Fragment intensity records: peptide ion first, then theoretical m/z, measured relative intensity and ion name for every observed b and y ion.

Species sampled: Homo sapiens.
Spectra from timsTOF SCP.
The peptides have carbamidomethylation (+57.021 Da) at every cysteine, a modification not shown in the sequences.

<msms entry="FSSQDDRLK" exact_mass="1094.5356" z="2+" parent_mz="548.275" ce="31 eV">
<masses>416.298 450.198 531.325 646.352 680.252 774.410 836.353 861.442 948.474 949.437</masses>
<heights>63 59 100 85 33 41 31 37 79 50</heights>
<assignment>"y(3)+" "b(4)+" "y(4)+" "y(5)+" "b(6)+" "y(6)+" "b(7)+" "y(7)+" "y(8)+" "b(8)+"</assignment>
</msms>

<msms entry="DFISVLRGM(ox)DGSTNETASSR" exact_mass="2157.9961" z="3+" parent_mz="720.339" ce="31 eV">
<masses>263.103 349.183 376.187 420.220 433.204 463.219 476.720 505.231 518.268 521.268 562.287 647.808 650.310 664.773 675.371 742.823 764.353 799.365 819.875 831.472 848.900 865.401 892.416 948.958 952.433 1009.454</masses>
<heights>36 28 56 40 40 40 10 58 62 37 12 60 36 40 35 42 40 40 42 14 45 42 100 76 4 20</heights>
<assignment>"b(2)+" "y(3)+" "b(3)+" "y(4)+" "y(8)++" "b(4)+" "y(9)++" "y(10)++" "b(9)++" "y(5)+" "b(5)+" "b(12)++" "y(6)+" "y(13)++" "b(6)+" "y(14)++" "y(7)+" "y(15)++" "b(15)++" "b(7)+" "y(16)++" "y(8)+" "y(17)++" "y(18)++" "y(9)+" "y(10)+"</assignment>
</msms>

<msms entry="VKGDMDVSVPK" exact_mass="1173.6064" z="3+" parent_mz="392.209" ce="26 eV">
<masses>228.171 244.166 285.192 343.234 388.205 400.219 430.266 529.334 531.260 644.361 646.286 745.355</masses>
<heights>45 100 54 26 57 60 76 37 23 38 58 22</heights>
<assignment>"b(2)+" "y(2)+" "b(3)+" "y(3)+" "y(7)++" "b(4)+" "y(4)+" "y(5)+" "b(5)+" "y(6)+" "b(6)+" "b(7)+"</assignment>
</msms>

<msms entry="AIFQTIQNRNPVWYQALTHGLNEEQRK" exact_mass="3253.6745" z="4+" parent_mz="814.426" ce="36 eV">
<masses>332.197 460.255 536.799 561.303 593.820 698.371 762.400 784.920 803.401 843.932 966.000 973.506 1035.032</masses>
<heights>61 67 61 60 100 64 58 52 24 97 39 62 21</heights>
<assignment>"b(3)+" "b(4)+" "b(9)++" "b(5)+" "b(10)++" "y(12)++" "y(13)++" "b(13)++" "y(6)+" "y(14)++" "b(16)++" "y(8)+" "y(17)++"</assignment>
</msms>